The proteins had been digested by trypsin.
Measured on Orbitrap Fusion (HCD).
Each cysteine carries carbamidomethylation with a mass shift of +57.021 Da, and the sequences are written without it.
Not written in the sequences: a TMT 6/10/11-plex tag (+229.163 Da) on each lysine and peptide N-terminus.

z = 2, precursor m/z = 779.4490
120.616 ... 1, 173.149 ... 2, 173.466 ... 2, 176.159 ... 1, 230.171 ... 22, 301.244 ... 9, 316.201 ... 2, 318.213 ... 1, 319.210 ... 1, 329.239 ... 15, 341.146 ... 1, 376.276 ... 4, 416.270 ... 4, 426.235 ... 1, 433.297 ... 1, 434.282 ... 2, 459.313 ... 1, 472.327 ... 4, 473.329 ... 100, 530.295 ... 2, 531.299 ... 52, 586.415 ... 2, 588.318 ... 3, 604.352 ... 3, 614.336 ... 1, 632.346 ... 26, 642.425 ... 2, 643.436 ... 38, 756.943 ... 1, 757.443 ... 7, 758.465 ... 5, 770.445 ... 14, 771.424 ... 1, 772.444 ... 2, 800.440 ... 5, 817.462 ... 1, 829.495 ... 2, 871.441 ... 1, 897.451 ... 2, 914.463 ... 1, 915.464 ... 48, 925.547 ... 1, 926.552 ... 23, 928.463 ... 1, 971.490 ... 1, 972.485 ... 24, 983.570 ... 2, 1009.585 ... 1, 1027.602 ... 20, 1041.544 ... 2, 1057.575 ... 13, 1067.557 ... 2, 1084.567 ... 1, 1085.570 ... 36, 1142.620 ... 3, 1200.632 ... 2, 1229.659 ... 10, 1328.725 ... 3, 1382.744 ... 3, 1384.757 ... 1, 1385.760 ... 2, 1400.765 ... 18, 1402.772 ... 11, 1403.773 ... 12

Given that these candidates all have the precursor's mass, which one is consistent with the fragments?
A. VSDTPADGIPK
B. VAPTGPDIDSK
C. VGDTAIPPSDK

The peptide is VSDTPADGIPK (A).

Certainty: secure
Peak assignments: 473.329 y(2); 531.299 b(3); 915.464 b(7); 643.436 y(4); 1085.570 b(9); 632.346 b(4); 972.485 b(8); 926.552 y(7); 230.171 intact tag; 1027.602 y(8); 329.239 b(1); 770.445 precursor-18^2+; 1057.575 a(9); 1229.659 y(10); 301.244 a(1); 800.440 b(6); 758.465 y(5); 416.270 b(2); 376.276 y(1); 604.352 a(4); 1142.620 y(9); 586.415 y(3); 829.495 y(6); 772.444 a(6); 1067.557 b(9)-18; 897.451 b(7)-18; 614.336 b(4)-18; 1009.585 y(8)-18; 341.146 int PADG